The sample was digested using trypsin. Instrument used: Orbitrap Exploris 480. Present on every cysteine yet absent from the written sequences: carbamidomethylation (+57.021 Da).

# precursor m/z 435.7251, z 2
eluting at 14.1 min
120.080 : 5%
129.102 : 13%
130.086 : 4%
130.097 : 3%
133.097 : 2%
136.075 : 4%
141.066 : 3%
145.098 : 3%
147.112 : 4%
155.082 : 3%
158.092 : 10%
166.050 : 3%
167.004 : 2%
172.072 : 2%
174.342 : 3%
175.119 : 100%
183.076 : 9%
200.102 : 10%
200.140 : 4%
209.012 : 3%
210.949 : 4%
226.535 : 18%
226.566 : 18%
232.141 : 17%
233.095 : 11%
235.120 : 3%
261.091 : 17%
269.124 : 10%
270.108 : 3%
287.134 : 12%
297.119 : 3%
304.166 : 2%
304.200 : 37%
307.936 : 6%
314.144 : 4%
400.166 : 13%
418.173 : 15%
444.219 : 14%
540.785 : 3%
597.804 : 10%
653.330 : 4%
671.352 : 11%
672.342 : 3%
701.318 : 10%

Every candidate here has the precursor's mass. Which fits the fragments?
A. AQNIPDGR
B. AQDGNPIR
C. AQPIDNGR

The answer is A.

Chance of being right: 95%
What each peak is:
  158.092 y1-NH3
  175.119 y1
  183.076 b2-NH3
  200.102 b2
  232.141 y2
  270.108 int PDG
  297.119 b3-NH3
  314.144 b3
  444.219 y4
  653.330 y6-H2O
  671.352 y6